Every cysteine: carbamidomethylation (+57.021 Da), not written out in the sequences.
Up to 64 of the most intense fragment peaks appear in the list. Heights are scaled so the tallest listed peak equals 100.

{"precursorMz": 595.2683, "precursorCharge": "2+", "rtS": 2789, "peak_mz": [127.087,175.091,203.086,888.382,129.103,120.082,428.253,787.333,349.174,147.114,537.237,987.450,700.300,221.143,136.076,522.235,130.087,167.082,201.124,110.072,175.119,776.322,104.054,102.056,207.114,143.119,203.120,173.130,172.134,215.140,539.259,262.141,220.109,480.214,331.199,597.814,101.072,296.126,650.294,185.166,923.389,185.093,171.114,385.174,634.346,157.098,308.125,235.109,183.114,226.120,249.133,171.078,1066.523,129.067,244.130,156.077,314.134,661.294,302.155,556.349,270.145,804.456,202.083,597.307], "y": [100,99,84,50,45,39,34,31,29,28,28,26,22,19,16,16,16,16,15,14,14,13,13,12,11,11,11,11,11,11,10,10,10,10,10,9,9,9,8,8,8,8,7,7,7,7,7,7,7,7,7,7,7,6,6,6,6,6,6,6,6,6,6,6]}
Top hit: AMVTSYGMSDK (confidence 99%)
Monoisotopic mass: 1188.5155 Da
Matched intensity: 51%
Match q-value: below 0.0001
Order taken from the database: A1-M2
What each peak is: 104.054: immonium M | 129.103: y1-H2O | 130.087: y1-NH3 | 136.076: immonium Y | 147.114: y1 | 173.130: VT-CO internal | 175.091: a2 | 183.114: VT-H2O internal | 201.124: VT internal | 203.086: b2 | 244.130: y2-H2O | 262.141: y2 | 302.155: b3 | 308.125: SYG internal | 349.174: y3 | 480.214: y4 | 537.237: y5 | 700.300: y6 | 787.333: y7 | 888.382: y8 | 987.450: y9

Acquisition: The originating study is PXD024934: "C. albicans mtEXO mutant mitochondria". In terms of species, the sample is from Candida albicans. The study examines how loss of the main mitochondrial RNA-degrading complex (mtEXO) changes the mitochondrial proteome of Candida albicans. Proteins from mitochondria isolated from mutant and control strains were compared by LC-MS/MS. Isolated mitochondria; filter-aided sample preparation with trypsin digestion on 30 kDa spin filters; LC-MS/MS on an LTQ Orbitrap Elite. Sample conditions: material: isolated mitochondria; extract: FASP trypsin digest. The proteins were cleaved with trypsin. The spectra come from LTQ Orbitrap Elite, and fragmentation was by HCD.